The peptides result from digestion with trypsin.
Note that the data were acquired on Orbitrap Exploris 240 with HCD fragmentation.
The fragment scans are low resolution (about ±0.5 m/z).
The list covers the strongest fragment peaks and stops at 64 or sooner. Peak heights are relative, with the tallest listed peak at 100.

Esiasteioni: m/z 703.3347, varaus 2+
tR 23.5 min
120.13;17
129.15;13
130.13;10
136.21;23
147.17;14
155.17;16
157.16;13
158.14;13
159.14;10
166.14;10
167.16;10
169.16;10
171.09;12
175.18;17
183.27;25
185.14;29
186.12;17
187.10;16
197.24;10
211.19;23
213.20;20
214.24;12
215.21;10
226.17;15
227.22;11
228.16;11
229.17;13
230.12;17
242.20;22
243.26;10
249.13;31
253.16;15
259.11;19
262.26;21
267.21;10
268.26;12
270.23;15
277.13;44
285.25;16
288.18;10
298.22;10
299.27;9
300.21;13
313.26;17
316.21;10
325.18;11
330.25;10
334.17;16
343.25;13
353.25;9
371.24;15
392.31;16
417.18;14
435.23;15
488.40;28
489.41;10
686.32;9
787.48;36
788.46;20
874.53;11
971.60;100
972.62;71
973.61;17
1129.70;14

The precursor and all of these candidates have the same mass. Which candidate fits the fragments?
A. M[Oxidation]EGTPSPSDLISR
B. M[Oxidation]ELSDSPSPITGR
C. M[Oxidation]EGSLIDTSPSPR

A fits best. The b and y ion matches total 10 for A, 3 for B and 4 for C.

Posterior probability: 99%
Assignments: 971.60 -> y9, 972.62 -> y9 isotope, 277.13 -> b2, 787.48 -> y7, 249.13 -> a2, 488.40 -> y4, 262.26 -> y2, 788.46 -> y7 isotope, 259.11 -> b2-H2O, 175.18 -> y1, 120.13 -> a1, 334.17 -> b3, 435.23 -> b4, 417.18 -> b4-H2O, 1129.70 -> y11, 157.16 -> y1-H2O, 874.53 -> y8, 489.41 -> y4 isotope, 316.21 -> b3-H2O